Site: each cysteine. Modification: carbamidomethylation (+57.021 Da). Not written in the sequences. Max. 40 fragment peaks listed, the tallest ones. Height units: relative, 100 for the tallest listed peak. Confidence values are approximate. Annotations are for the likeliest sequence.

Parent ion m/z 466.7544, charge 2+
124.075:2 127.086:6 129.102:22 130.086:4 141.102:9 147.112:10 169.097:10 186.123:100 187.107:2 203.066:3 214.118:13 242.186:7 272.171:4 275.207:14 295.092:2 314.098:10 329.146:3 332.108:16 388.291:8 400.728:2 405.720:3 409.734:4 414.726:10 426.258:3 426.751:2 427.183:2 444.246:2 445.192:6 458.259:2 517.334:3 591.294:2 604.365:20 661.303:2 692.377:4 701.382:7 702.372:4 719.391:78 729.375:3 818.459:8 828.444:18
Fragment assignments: 147.112 (y1), 275.207 (y2), 388.291 (y3), 517.334 (y4), 604.365 (y5), 719.391 (y6), 818.459 (y7), 409.734 (y7^2), 214.118 (b2), 329.146 (b3), 129.102 (y1-H2O), 130.086 (y1-NH3), 701.382 (y6-H2O), 702.372 (y6-NH3), 400.728 (y7-H2O^2), 186.123 (a2), 203.066 (internal DS), 242.186 (internal LK), 314.098 (internal DSE-H2O), 332.108 (internal DSE), 445.192 (internal DSEL), 458.259 (internal SELK)
Rank 1: NVDSELKK
Posterior probability: 99%
Other contenders: nothing close
Molecular formula: C39H69N11O15
Error: -3.4 ppm
Cleavages seen: 7 of 7
Protein: Band 7 protein (Fjoh_0860, A5FLN0)
Residues: 157-164
Order not fixed by the main ion series: none

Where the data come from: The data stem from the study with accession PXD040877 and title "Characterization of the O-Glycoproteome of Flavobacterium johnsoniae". This one is from Flavobacterium johnsoniae UW101. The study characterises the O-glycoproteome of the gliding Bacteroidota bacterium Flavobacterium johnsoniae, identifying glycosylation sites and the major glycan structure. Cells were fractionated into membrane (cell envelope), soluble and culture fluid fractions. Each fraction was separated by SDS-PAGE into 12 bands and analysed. The sample: strain: UW101; extract: SDS-PAGE gel bands, trypsin digest. Digestion: trypsin. Acquisition was done on Orbitrap Fusion Lumos.